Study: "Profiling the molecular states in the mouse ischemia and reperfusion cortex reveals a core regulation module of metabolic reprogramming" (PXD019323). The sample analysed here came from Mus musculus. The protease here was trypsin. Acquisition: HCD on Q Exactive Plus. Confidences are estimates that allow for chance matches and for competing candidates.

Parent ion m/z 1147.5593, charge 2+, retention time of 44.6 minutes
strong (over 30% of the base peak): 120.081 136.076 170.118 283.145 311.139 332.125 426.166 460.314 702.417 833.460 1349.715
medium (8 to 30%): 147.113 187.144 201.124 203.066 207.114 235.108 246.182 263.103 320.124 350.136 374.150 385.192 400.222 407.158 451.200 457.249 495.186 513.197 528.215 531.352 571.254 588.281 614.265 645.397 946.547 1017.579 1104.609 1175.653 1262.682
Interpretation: YFDSFGDLSSASAIMGNAK[hydroxyisobutyryl]VK [90%]
Modified residues: hydroxyisobutyrylation on K19
Elemental formula: C102H156N24O34S
Cleavages seen: 16 of 20
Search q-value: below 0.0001
Order not fixed by the main ion series: Y1-F2, F5-L8
Annotation:
120.081	Imm-F
136.076	Imm-Y
147.113	y1
201.124	internal LS
203.066	internal DS
207.114	internal SF-CO
235.108	internal SF
246.182	y2
263.103	internal FD
283.145	a2
311.139	b2
320.124	internal FGD
332.125	internal FDS-H2O
350.136	internal FDS
374.150	internal MGNA
400.222	internal NAK[hydroxyisobutyryl]
407.158	internal DSFG
426.166	b3
460.314	y3
495.186	b4-H2O
513.197	b4
531.352	y4
645.397	y5
702.417	y6
833.460	y7
946.547	y8
1017.579	y9
1104.609	y10
1175.653	y11
1262.682	y12
1349.715	y13